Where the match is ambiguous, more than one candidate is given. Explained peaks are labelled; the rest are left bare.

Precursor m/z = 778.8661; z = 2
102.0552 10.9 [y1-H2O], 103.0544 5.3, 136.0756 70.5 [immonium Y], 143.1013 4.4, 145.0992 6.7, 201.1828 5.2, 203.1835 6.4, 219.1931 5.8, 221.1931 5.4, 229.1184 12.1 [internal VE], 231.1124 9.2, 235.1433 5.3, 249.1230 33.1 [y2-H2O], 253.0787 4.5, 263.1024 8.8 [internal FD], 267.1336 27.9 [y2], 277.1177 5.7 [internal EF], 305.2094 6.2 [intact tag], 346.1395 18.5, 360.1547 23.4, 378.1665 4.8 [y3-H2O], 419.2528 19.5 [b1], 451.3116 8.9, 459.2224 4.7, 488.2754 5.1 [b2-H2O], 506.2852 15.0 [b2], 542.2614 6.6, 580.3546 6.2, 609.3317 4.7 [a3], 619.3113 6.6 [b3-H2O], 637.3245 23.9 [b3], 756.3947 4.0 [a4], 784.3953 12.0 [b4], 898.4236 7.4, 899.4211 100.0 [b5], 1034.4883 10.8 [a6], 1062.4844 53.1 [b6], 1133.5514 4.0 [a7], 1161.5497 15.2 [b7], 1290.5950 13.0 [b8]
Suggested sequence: (+304.21)-NSMFDYVEFT
Confidence: 0.99
Other candidates: none close
Mods: an iTRAQ 8-plex tag on the N-terminus
Elemental formula: C64[13C]7H101N14[15N]O22S
Calculated monoisotopic mass: 1555.7172 Da
Precursor error: +0.3 ppm
Share of listed intensity explained: 78%
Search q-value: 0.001
Peptide ends: one end was not made by the enzyme

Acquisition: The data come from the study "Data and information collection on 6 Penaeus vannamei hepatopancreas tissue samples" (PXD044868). The sample originates from Penaeus vannamei. Sample details: material: hepatopancreas; treatment: white spot syndrome virus infection; time: 12 h post infection. Enzyme: trypsin. For these measurements the instrument was Q Exactive HF.